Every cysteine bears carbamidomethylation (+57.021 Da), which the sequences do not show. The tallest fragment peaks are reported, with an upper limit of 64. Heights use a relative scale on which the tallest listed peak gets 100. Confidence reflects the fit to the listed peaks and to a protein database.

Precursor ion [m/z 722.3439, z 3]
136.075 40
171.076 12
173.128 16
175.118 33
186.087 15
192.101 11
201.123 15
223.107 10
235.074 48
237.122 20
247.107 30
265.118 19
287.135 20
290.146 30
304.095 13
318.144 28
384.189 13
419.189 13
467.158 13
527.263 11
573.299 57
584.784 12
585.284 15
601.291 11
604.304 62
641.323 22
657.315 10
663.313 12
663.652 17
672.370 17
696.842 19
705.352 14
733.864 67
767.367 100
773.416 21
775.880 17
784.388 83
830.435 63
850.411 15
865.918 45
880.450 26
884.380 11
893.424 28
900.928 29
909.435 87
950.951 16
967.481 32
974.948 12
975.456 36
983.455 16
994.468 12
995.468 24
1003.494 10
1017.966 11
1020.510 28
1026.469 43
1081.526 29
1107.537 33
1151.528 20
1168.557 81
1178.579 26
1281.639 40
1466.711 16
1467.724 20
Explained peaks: 175.12 y1, 290.15 y2, 419.19 y3, 604.30 y5, 767.37 y6, 384.19 y6 2+, 880.45 y7, 967.48 y8, 1081.53 y9, 1168.56 y10, 584.78 y10 2+, 1281.64 y11, 641.32 y11 2+, 705.35 y12 2+, 1466.71 y13, 733.86 y13 2+, 784.39 y14 2+, 865.92 y15 2+, 909.44 y16 2+, 1026.47 y18 2+, 201.12 b2, 884.38 b8, 1151.53 y10-NH3, 696.84 y12-NH3 2+, 775.88 y14-NH3 2+, 900.93 y16-NH3 2+, 994.47 y18-CH4SO 2+, 173.13 a2, 186.09 int(GQ), 235.07 int(SM[Oxidation]), 237.12 int(YT-CO), 247.11 int(YT-H2O), 265.12 int(YT), 287.14 int(TGQ), 136.08 immonium Y, 585.28 y10 2+ isotope, 1467.72 y13 isotope
Sequence: ISM[Oxidation]SYTGQLSNSIYGKEDR, probability 0.99
Modified residues: oxidation on M3 | Calculated monoisotopic mass: 2164.0106 Da | Error: -0.4 ppm | Matched intensity: 68% | Measured neutral mass: 2164.010 Da | Order taken from the database: G15-K16

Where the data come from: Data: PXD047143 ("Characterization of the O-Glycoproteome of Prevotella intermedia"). The specimen is from Prevotella intermedia ATCC 25611 = DSM 20706. Sample details: strain: ATCC 25611. Protease used: trypsin. Recorded on Orbitrap Fusion Lumos.